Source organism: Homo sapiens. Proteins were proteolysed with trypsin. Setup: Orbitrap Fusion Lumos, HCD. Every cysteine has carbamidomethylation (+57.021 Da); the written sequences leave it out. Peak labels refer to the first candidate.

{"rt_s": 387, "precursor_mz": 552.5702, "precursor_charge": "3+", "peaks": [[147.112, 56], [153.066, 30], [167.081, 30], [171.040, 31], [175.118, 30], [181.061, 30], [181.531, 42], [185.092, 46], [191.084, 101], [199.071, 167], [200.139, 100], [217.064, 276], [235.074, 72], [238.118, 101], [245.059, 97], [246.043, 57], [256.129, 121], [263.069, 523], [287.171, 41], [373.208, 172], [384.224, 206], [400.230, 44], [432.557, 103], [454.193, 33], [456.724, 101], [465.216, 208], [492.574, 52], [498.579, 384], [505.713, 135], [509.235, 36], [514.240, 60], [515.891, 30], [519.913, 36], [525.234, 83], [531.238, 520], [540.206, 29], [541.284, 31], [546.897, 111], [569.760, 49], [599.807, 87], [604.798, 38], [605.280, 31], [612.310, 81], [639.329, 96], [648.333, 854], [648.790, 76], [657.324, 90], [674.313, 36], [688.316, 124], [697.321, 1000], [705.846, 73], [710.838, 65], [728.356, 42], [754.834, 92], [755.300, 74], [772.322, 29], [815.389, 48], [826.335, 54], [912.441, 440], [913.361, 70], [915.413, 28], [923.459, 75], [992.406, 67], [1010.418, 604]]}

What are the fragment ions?
147.112 (y_1), 167.081 (internal PS-18), 185.092 (internal PS), 199.071 (b_2-64), 200.139 (internal AK), 235.074 (a_2), 238.118 (internal PSA-18), 245.059 (b_2-18), 256.129 (internal PSA), 263.069 (b_2), 287.171 (internal SAK), 373.208 (y_3), 384.224 (internal PSAK), 454.193 (b_5-64), 456.724 (y_9-98(2+)), 465.216 (y_13(3+)), 505.713 (y_9(2+)), 519.913 (parent-98(3+)), 531.238 (parent-64(3+)), 540.206 (y_4), 546.897 (parent-17(3+)), 569.760 (y_10(2+)), 599.807 (y_12-98(2+)), 605.280 (y_11(2+)), 648.333 (y_13-98(2+)), 648.790 (y_12(2+)), 657.324 (y_6-98), 688.316 (y_13-18(2+)), 697.321 (y_13(2+)), 705.846 (y_14-98(2+)), 728.356 (y_7-98), 754.834 (y_14(2+)), 755.300 (y_6), 815.389 (y_8-98), 826.335 (y_7), 912.441 (y_9-98), 913.361 (y_8), 992.406 (y_9-18), 1010.418 (y_9)

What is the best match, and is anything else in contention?
M[Oxidation]DPSAKPSASQS[Phospho]PEK (confidence 98%)